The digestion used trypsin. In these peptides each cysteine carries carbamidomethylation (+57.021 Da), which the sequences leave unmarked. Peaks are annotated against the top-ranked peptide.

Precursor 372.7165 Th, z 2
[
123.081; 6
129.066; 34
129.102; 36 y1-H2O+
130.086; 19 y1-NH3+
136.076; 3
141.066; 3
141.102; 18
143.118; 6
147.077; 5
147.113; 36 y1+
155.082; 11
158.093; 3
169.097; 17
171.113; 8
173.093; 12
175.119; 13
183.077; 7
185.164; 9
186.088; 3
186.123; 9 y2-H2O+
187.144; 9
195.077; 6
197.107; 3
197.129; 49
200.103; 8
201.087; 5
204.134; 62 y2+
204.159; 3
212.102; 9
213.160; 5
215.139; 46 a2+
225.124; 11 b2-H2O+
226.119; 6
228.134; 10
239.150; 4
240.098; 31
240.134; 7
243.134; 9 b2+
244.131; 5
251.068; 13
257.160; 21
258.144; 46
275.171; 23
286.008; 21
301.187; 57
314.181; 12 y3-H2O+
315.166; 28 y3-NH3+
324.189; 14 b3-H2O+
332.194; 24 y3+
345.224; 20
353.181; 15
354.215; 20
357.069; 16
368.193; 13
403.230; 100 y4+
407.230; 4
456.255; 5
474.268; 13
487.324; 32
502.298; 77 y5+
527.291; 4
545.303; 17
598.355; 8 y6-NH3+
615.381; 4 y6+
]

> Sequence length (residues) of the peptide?
Number of residues: 7.

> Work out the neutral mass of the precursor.
The m/z less the proton mass (1.00728), all multiplied by 2, is 743.418 Da.

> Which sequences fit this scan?
ELVAQGK - confident, 98%

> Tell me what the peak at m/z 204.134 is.
At m/z 204.134: y2+, corresponding to the last 2 residues (GK), charge 1+.

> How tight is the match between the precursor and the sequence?
Against the calculated m/z of 372.7162, the error is +0.9 ppm.

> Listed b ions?
b2.